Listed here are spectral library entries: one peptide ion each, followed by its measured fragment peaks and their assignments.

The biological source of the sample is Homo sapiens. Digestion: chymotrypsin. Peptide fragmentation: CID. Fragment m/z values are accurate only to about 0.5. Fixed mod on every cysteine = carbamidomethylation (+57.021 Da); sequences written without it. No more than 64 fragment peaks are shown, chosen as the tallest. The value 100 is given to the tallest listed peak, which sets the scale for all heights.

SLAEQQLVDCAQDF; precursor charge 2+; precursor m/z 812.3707
415.25: 20%
423.14: 4%
430.22: 3%
475.21: 3%
524.29: 3%
554.29: 5%
590.21: 9%
640.30: 7%
641.39: 73%
642.35: 8%
653.49: 6%
657.31: 4% <b6>
689.31: 6%
703.38: 16%
703.98: 6%
722.08: 3%
729.88: 13%
737.30: 6% <y6-H2O>
739.98: 4%
745.05: 7%
750.34: 3%
752.39: 7% <b7-H2O>
753.95: 30%
755.25: 63% <y6>
756.31: 11% <y6 isotope>
766.57: 3%
767.56: 3%
770.40: 11% <b7>
771.55: 4% <b7 isotope>
781.56: 4%
788.42: 22%
789.45: 6%
790.47: 6%
794.42: 12%
795.48: 6%
803.28: 8%
836.40: 23% <y7-H2O>
837.39: 3%
851.47: 17% <b8-H2O>
852.43: 10%
854.33: 12% <y7>
858.39: 3%
869.45: 50% <b8>
870.44: 10% <b8 isotope>
965.24: 3%
967.39: 9% <y8>
983.48: 100%
984.49: 23% <b9>
985.52: 4% <b9 isotope>
1066.54: 5%
1095.43: 4% <y9>
1144.51: 4% <b10>
1183.54: 7%
1194.62: 8%
1195.54: 4%
1209.57: 46%
1210.58: 9%
1215.56: 5% <b11>
1223.55: 3% <y10>
1293.66: 3%
1311.61: 6%
1343.60: 6% <b12>
1405.67: 13% <y12-H2O>
1406.70: 4% <y12-H2O isotope>
Probability correct: 0.99

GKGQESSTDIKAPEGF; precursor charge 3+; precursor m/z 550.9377
166.13: 2%
219.24: 1%
223.17: 3% <y2>
279.09: 1%
280.08: 2%
314.18: 7%
315.19: 4%
334.15: 3% <y3-H2O>
351.21: 1%
370.27: 2%
379.41: 1%
381.35: 1%
386.15: 2%
421.29: 1%
438.48: 2%
445.81: 5% <b9++>
449.19: 2%
450.41: 1%
460.01: 2%
467.87: 2%
468.81: 6%
472.10: 36% <a5>
473.22: 2%
476.84: 2%
484.44: 1%
485.65: 7%
488.48: 3%
489.46: 2%
493.43: 3%
497.31: 6%
502.26: 5%
515.33: 1%
520.25: 5% <y5>
528.50: 2%
529.69: 2%
533.20: 8% <y10++>
535.63: 2%
539.15: 33%
541.97: 10%
542.80: 1%
544.89: 2%
566.38: 5% <b11++>
601.97: 4% <b12++>
605.34: 6%
628.59: 6%
629.42: 100%
631.05: 1%
648.31: 8% <y6>
649.28: 2% <y6 isotope>
703.04: 16%
706.10: 1%
715.00: 19% <b14++>
734.29: 1%
743.37: 13% <b15++ or y7-H2O>
743.98: 6%
761.42: 3% <y7>
768.41: 6%
841.50: 2%
871.45: 1%
874.40: 7%
876.46: 3% <y8>
890.32: 1%
936.52: 6%
1003.49: 2% <b10>
Probability correct: 0.99